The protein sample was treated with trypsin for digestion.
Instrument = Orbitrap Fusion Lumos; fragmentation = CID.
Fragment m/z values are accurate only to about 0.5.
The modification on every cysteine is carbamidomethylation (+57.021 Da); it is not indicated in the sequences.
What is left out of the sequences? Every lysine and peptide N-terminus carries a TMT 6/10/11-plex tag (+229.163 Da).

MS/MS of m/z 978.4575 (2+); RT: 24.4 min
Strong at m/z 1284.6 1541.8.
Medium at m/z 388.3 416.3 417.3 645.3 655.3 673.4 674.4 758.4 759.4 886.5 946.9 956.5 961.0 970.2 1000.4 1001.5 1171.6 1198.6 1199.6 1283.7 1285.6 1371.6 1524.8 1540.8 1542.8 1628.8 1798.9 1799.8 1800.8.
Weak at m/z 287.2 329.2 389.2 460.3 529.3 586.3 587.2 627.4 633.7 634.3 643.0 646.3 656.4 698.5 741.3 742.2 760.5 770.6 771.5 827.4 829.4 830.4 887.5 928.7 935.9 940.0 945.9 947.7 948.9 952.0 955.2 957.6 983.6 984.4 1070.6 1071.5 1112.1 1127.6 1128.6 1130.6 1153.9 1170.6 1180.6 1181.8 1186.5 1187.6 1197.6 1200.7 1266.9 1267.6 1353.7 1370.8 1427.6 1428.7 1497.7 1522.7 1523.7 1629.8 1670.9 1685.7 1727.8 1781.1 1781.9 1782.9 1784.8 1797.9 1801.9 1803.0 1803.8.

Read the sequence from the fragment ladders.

With a charge of 2+, the precursor at m/z 978.4575 amounts to 1954.900 Da as a neutral molecule.

Stepping through the y ions from the C-terminus, beginning from water plus a proton (19.018):
y? 329.2: +310.2 = a gap consistent with F + Y, or M(+15.99) + Y
y? 460.3: +131.1 = M
y? 645.3: +185.0 = a gap consistent with A + N, or G + Q
y? 758.4: +113.1 = perhaps L/I
y? 829.4: +71.0 = A
y? 886.5: +57.1 = G
y? 1186.5: +300.0 = a gap consistent with H + Y, or N + W
y? 1283.7: +97.2 = P
y? 1370.8: +87.1 = S
y? 1427.6: +56.8 = G
y? 1540.8: +113.2 = perhaps L/I
Step from the last y ion to MH+: 415.1 = a gap consistent with W, or A + D, or E + G, or S + V, after taking off the terminal +229.16

b ions in order from the N-terminus, measured from a proton (1.007):
b1 287.2: +286.2 = G with the terminal +229.16
b2 416.3: +129.1 = E
b3 529.3: +113.0 = perhaps L/I
b4 586.3: +57.0 = G
b5 673.4: +87.1 = S
b6 770.6: +97.2 = P
b7 827.4: +56.8 = G
b8 956.5: +129.1 = E
b9 1070.6: +114.1 = N
b10 1127.6: +57.0 = G
b11 1198.6: +71.0 = A
b? 1781.9: +583.3 = unidentified residues
Step from the final b ion to the whole peptide (MH+ - H2O): 156.0 = R

Joining the ladders at b 1781.9 and y 329.2: 154.2 = a gap consistent with G + P

Partial sequence: GE[113.0]GSPGENGA[113.1][185.0]M[154.2]R.

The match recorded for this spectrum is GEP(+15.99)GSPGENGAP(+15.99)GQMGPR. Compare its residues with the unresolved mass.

Gap 113.0 -> P(+15.99) (113.048)
Gap 113.1 -> P(+15.99) (113.048)
Gap 185.0 -> GQ (185.080)
Gap 154.2 -> GP (154.074)
Whole peptide: calculated 1954.901 Da, measured 1954.900.

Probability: 90%
Assignments:
287.2  b1
329.2  y3
388.3  a2
416.3  b2
417.3  b2 iso1
460.3  y4
529.3  b3
586.3  b4
627.4  y6-18
645.3  y6
646.3  y6 iso1
655.3  b5-18
673.4  b5
674.4  b5 iso1
741.3  y7-17
742.2  y7-17 iso1
758.4  y7
770.6  b6
827.4  b7
829.4  y8
886.5  y9
887.5  y9 iso1
928.7  a8
956.5  b8
957.6  b8 iso1
983.6  y10-17
1070.6  b9
1071.5  b9 iso1
1127.6  b10
1180.6  b11-18
1186.5  y12
1198.6  b11
1283.7  y13
1353.7  y14-17
1370.8  y14
1427.6  y15
1522.7  y16-18
1523.7  y16-17
1540.8  y16
1781.9  b17
1782.9  b17 iso1